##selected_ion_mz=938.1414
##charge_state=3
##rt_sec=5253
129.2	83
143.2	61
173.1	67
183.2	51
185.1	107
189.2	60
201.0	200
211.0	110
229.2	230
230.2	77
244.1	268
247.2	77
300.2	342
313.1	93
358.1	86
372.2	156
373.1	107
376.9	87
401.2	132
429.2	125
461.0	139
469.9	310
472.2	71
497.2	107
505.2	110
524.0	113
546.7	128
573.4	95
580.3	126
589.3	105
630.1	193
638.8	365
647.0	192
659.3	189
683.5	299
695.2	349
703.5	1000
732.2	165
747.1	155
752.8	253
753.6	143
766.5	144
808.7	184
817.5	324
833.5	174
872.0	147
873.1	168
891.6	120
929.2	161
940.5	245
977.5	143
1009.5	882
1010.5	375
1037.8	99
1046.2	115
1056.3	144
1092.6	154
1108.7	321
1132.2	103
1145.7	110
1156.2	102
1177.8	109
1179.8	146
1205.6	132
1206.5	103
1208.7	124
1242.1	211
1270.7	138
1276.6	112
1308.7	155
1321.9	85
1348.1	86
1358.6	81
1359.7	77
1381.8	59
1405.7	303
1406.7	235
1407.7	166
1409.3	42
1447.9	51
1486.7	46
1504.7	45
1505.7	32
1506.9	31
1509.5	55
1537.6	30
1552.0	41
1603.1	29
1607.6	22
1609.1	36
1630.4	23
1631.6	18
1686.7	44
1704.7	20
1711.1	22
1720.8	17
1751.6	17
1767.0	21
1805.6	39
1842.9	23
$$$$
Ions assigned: 244.1 is y2 +PK | 372.2 is y4 +GA | 683.5 is y7 +PTI | 469.9 is y10^2 +PGT | 1009.5 is y11 +A | 1108.7 is y12 +V | 1179.8 is y13 +A | 1308.7 is y14 +E | 1720.8 is y18 | 247.2 is b2 +MD | 580.3 is b5 +TEC | 1092.6 is b10 | 546.7 is b10^2 | 1205.6 is b11 +L | 1276.6 is b12 +A | 638.8 is b12^2 | 1405.7 is b13 +E | 703.5 is b13^2 | 1504.7 is b14 +V | 752.8 is b14^2 | 817.5 is b15^2 +E | 1704.7 is b16 +A | 129.2 is y1-H2O | 766.5 is y8-H2O | 1486.7 is b14-H2O | 1686.7 is b16-H2O | 929.2 is b18-H2O^2 | 977.5 is b9 or b19-H2O^2 | 1010.5 is y11+i | 1206.5 is b11+i | 1406.7 is b13+i | 1505.7 is b14+i
Proposed sequence: MDTECKGVIDLAEVEAVAPGTPTIGAPK
Match confidence: 99%
PTMs: none; Theoretical neutral mass: 2811.4034 Da; Error: -0.4 ppm; Explained intensity: 48%; Bond coverage: 14 of 27; From protein: Myotubularin-related protein 5 (Sbf1, Q6ZPE2); Residues: 1799-1826; Precursor neutral mass: 2811.402 Da

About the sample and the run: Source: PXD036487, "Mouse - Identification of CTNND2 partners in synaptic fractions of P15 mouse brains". The sample was prepared from Mus musculus. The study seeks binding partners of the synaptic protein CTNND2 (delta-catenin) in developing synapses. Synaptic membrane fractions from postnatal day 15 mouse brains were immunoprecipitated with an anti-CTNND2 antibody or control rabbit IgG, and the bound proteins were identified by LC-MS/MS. Sample conditions: strain: Swiss; material: brain synaptic membrane fraction; time: postnatal day 15. The proteins were cleaved with trypsin. Instrument: Orbitrap Fusion; fragmentation: HCD. Fragment masses are of low resolution, good to about 0.5 m/z.